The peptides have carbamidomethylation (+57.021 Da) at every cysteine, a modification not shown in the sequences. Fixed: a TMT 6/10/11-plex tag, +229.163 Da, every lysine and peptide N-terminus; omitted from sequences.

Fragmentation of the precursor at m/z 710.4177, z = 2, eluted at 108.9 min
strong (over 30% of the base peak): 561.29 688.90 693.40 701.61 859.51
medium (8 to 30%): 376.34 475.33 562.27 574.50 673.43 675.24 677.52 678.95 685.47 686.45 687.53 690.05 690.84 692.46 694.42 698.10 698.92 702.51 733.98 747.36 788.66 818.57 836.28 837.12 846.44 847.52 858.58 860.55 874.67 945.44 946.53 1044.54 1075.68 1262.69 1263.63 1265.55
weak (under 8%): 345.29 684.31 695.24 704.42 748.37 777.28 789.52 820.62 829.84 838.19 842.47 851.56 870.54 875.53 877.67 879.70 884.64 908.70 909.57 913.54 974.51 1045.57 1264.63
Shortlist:
1. DTDWVVVK - 0.99
Modifications: only the fixed ones
Chemical formula: C60[13C]8H108N12[15N]2O18
Calculated mass: 1418.8175 Da
Precursor error: +2.3 ppm
Bond coverage: 7 of 7
Protein: Phosphatidylinositol 4-kinase type 2-alpha (PI4K2A, Q9BTU6)
Species: Homo sapiens
What each peak is: [(376.34, "y1"), (475.33, "y2"), (574.50, "y3"), (673.43, "y4"), (859.51, "y5"), (974.51, "y6"), (1075.68, "y7"), (345.29, "b1"), (561.29, "b3"), (747.36, "b4"), (846.44, "b5"), (945.44, "b6"), (1044.54, "b7"), (842.47, "y5-NH3"), (701.61, "parent-H2O 2+"), (562.27, "b3 M+1"), (748.37, "b4 M+1"), (847.52, "b5 M+1"), (860.55, "y5 M+1"), (946.53, "b6 M+1"), (1045.57, "b7 M+1")]

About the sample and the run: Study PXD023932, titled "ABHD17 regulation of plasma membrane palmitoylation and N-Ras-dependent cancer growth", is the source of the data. Species of origin: Homo sapiens. Sample conditions: strain: OCI-AML3; material: cells. Digest: trypsin. Spectra were acquired by CID fragmentation. Low-resolution MS/MS; allow 0.5 m/z on fragment masses.